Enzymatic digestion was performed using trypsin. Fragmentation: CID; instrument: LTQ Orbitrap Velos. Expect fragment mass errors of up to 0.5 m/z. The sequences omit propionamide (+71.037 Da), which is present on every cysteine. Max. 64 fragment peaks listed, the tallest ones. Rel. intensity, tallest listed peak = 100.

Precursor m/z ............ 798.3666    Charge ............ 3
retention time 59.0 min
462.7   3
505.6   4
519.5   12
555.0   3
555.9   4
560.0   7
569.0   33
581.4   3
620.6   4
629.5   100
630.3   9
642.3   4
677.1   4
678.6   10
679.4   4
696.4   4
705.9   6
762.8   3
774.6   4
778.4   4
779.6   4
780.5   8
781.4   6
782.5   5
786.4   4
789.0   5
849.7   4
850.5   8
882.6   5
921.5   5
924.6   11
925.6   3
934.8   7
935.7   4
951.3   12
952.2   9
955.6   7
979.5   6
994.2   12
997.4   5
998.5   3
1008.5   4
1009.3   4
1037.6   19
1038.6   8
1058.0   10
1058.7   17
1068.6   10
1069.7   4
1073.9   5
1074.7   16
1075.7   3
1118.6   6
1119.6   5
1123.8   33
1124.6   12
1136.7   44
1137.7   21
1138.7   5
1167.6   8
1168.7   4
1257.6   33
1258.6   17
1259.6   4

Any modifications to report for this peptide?
No, none to report.

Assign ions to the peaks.
  581.4 y4
  696.4 y5 +D
  997.4 y7 +DW
  1257.6 y9 +PY
  629.5 y9 2+
  924.6 b8
  1037.6 b9 +I
  519.5 b9 2+
  1136.7 b10 +V
  569.0 b10 2+
  994.2 b16 2+
  1058.0 b17 2+ +K
  1123.8 b18 2+ +M
  925.6 b8 isotope
  998.5 y7 isotope
  1038.6 b9 isotope
  1137.7 b10 isotope
  1258.6 y9 isotope

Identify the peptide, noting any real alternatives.
  RVNPIDNDIVPYDWDCKME - 0.99